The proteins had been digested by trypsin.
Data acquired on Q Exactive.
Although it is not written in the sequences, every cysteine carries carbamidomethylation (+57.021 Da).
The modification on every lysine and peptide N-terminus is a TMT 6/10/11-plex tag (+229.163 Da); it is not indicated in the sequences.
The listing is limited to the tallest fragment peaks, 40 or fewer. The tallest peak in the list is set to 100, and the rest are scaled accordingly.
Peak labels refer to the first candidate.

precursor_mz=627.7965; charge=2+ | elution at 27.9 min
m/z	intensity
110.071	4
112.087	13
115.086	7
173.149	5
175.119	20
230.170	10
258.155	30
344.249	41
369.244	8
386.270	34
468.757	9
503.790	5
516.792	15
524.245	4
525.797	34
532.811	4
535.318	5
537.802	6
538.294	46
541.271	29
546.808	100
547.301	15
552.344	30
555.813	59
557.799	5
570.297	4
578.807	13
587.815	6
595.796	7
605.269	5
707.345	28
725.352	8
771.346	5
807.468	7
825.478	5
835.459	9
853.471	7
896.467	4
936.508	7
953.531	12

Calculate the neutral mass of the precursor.
1253.578 Da, obtained as 2 × (m/z − 1.00728).

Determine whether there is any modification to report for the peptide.
Yes. Reportable: phosphorylation on S3 and oxidation on M7.

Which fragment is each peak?
y1+ = 175.119; y5+ = 605.269; b1+ = 386.270; y2-CH4SO+ = 258.155; y5-CH4SO+ = 541.271; y7-H3PO4+ = 771.346; b3-H3PO4+ = 552.344; b6-H3PO4+ = 835.459; precursor-H3PO4++ = 578.807; precursor-CH4SO++ = 595.796; immonium R-NH3 = 112.087; cleaved tag = 230.170

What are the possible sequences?
RPS(ph)PGEM(ox)R - 0.99

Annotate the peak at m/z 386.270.
The m/z 386.270 peak is b1+, meaning the first residue (R), charge 1+.

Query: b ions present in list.
b1.

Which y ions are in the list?
y1 and y5.